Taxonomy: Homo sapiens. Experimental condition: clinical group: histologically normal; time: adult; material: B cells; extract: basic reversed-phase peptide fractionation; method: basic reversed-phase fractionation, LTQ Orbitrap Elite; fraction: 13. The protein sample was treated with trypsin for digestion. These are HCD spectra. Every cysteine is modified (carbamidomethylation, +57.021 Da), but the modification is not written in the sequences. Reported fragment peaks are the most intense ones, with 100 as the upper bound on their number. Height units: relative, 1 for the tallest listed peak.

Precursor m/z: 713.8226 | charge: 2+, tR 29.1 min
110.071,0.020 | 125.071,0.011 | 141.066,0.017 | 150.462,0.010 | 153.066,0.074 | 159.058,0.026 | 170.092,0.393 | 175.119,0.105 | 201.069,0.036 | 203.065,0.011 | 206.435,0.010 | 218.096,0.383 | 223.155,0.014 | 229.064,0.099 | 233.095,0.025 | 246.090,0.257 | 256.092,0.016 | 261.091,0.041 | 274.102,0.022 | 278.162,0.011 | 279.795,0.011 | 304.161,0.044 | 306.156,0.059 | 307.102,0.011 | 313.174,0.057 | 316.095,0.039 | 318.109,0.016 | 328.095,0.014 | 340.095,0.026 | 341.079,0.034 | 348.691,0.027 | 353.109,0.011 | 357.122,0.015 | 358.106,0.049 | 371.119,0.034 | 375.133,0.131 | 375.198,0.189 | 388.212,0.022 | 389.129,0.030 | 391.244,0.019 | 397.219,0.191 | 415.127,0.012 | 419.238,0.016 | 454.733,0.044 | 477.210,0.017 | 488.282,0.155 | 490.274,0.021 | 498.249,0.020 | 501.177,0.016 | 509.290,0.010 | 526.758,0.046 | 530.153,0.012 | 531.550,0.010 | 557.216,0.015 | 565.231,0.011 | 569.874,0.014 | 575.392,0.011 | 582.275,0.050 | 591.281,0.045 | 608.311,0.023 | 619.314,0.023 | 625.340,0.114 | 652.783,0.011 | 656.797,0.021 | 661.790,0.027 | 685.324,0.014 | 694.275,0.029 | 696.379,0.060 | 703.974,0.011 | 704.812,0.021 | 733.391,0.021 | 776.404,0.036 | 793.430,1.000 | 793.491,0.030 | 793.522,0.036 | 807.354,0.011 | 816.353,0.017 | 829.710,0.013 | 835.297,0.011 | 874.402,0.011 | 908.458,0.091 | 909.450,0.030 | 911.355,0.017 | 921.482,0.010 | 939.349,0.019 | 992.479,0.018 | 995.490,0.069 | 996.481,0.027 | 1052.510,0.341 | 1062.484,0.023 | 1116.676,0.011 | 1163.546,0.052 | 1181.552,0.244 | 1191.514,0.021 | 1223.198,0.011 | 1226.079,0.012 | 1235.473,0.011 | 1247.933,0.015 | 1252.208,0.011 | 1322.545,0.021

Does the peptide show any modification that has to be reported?
None.

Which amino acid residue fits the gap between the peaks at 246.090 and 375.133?
That is a gap of 129.043, so it matches glutamate (E) (residue mass 129.043).

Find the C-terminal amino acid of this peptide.
Arginine (R).

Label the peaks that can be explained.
[(175.119, "y1"), (304.161, "y2"), (375.198, "y3"), (488.282, "y4"), (625.340, "y5"), (696.379, "y6"), (348.691, "y6++"), (793.430, "y7"), (397.219, "y7++"), (908.458, "y8"), (454.733, "y8++"), (995.490, "y9"), (498.249, "y9++"), (1052.510, "y10"), (526.758, "y10++"), (1181.552, "y11"), (591.281, "y11++"), (656.797, "y12++"), (246.090, "b2"), (375.133, "b3"), (608.311, "y5-NH3"), (776.404, "y7-NH3"), (388.212, "y7-H2O++"), (1163.546, "y11-H2O"), (582.275, "y11-H2O++"), (229.064, "b2-NH3"), (357.122, "b3-H2O"), (358.106, "b3-NH3"), (415.127, "b4-NH3"), (501.177, "b5-H2O"), (218.096, "a2"), (704.812, "prec-H2O++"), (203.065, "int(SD)"), (233.095, "int(ME-CO)"), (256.092, "int(EGS-H2O)"), (261.091, "int(ME)"), (274.102, "int(EGS)"), (306.156, "int(PAH)"), (318.109, "int(MEG)"), (389.129, "int(EGSD)"), (419.238, "int(PAHI)"), (490.274, "int(PAHIA)"), (619.314, "int(PAHIAE)"), (110.071, "immonium H")]

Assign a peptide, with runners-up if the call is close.
NMEGSDPAHIAER
Confidence: 0.99

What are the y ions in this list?
y1, y2, y3, y4, y5, y6, y7, y8, y9, y10, y11 and y12.

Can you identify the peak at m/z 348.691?
The signal at m/z 348.691 is annotated y6++: the last 6 residues (AHIAER), charge 2+.

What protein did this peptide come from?
B-cell scaffold protein with ankyrin repeats (BANK1, Q8NDB2), residues 376 to 388.

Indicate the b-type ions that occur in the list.
b2 and b3.